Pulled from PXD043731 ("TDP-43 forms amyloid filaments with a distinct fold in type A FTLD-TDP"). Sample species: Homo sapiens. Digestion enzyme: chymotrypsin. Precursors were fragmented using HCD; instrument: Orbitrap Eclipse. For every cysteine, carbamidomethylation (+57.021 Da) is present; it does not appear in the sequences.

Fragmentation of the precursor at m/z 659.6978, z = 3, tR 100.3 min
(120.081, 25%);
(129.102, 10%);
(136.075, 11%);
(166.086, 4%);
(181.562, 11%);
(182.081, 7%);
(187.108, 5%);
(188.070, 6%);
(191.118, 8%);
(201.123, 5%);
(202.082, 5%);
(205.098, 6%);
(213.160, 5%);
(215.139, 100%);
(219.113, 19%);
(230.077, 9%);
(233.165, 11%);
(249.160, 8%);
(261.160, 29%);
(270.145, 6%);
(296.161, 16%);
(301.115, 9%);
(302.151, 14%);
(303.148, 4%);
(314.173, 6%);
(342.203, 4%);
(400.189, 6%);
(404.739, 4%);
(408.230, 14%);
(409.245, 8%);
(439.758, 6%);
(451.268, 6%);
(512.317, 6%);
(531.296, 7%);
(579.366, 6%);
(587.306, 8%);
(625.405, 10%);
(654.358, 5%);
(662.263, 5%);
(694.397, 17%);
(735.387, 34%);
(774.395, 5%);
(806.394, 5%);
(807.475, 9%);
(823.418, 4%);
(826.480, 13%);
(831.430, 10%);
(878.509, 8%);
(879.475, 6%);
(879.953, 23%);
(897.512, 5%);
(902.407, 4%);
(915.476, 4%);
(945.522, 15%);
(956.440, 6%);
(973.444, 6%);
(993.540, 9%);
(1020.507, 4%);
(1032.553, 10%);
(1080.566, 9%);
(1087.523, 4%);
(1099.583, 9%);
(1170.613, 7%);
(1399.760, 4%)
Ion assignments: 182.081 (y1 +Y); 451.268 (y3 +IR); 579.366 (y4 +K); 694.397 (y5 +D); 807.475 (y6 +L); 878.509 (y7 +A); 439.758 (y7++); 993.540 (y8 +D); 1080.566 (y9 +S); 512.317 (b4); 625.405 (b5 +I); 826.480 (b7 +SN); 897.512 (b8 +A); 1099.583 (b10 +SD); 1170.613 (b11 +A); 191.118 (b3-H2O++); 404.739 (b7-H2O++); 136.075 (immonium Y)
Rank 1: LRELISNASDALDKIRY
Probability: 99%
Could also be: -
Modified residues: none
Calculated monoisotopic mass: 1976.0691 Da
Share of listed intensity explained: 22%
Bonds covered: 11 of 16
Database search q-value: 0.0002
Source protein: Heat shock protein HSP 90-beta (HSP90AB1, P08238)
Protein positions: 40-56
Residues the ladder does not order: L1-L4, S6-N7, I15-R16